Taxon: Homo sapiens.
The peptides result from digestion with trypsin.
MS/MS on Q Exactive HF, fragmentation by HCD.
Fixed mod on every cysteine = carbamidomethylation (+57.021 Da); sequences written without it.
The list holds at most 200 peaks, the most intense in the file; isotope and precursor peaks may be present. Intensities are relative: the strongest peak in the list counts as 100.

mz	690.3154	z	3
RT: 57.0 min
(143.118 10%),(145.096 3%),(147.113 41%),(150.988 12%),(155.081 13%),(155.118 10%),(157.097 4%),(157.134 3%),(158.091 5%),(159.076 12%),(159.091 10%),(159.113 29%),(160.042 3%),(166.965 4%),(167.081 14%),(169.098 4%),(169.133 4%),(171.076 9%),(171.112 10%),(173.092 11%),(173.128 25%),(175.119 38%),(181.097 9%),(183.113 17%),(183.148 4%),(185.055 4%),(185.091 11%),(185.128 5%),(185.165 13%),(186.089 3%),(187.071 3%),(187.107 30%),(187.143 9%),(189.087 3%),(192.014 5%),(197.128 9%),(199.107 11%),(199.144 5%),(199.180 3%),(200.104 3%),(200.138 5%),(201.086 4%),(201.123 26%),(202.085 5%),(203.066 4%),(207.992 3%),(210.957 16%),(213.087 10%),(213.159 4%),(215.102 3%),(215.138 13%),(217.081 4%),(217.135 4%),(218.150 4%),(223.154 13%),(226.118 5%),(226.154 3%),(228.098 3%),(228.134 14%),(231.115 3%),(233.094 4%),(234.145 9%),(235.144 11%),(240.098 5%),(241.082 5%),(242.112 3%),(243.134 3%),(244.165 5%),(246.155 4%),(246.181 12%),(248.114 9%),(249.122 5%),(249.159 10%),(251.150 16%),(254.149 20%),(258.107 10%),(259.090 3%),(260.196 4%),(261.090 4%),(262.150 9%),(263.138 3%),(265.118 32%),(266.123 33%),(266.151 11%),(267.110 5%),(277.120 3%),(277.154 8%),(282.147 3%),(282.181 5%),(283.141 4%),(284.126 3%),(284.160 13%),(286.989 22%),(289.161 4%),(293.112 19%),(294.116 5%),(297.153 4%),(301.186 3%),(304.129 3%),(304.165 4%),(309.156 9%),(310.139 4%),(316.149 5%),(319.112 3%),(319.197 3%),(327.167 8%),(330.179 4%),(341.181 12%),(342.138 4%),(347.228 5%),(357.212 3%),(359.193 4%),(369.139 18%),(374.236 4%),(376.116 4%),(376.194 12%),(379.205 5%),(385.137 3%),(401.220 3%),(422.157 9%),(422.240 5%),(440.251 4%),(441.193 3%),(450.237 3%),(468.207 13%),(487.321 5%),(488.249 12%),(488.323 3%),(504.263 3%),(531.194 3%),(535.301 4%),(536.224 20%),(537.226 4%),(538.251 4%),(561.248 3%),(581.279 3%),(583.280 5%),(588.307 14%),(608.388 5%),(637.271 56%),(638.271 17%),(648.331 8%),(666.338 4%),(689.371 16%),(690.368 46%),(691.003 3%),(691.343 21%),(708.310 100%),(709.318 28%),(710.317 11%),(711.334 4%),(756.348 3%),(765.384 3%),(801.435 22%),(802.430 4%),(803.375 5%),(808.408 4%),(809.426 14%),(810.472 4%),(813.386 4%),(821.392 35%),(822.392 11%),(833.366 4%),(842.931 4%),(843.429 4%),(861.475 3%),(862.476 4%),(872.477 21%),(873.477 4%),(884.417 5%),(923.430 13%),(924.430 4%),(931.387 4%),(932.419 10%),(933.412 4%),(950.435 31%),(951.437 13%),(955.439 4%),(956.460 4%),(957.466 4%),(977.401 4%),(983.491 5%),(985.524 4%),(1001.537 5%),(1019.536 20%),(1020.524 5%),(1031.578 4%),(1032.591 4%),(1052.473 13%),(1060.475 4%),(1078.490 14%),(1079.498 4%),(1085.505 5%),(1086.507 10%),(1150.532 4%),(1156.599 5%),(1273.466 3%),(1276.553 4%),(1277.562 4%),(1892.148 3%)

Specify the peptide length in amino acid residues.
Length: 19 residues.

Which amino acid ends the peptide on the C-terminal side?
That is arginine (R).

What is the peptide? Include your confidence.
GTLSVMEDSAQEIATCNSR, 0.99

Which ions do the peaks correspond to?
y1 at 175.119; y2 at 262.150; y3 at 376.194; y4 at 536.224; y5 at 637.271; y6 at 708.310; y7 at 821.392; y8 at 950.435; y9 at 1078.490; b2 at 159.076; b4 at 359.193; b8 at 833.366; y1-NH3 at 158.091; y7-H2O at 803.375; y8-H2O at 932.419; y9-H2O at 1060.475; b3-H2O at 254.149; b4-H2O at 341.181; b5-H2O at 440.251; a3 at 244.165; int MED at 376.116; y4 M+1 at 537.226; y5 M+1 at 638.271; y6 M+1 at 709.318; y6 M+2 at 710.317; y7 M+1 at 822.392; y8 M+1 at 951.437; y9 M+1 at 1079.498

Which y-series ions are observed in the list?
y1, y2, y3, y4, y5, y6, y7, y8 and y9.

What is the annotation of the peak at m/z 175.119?
At m/z 175.119: y1, corresponding to the last residue (R), charge 1+.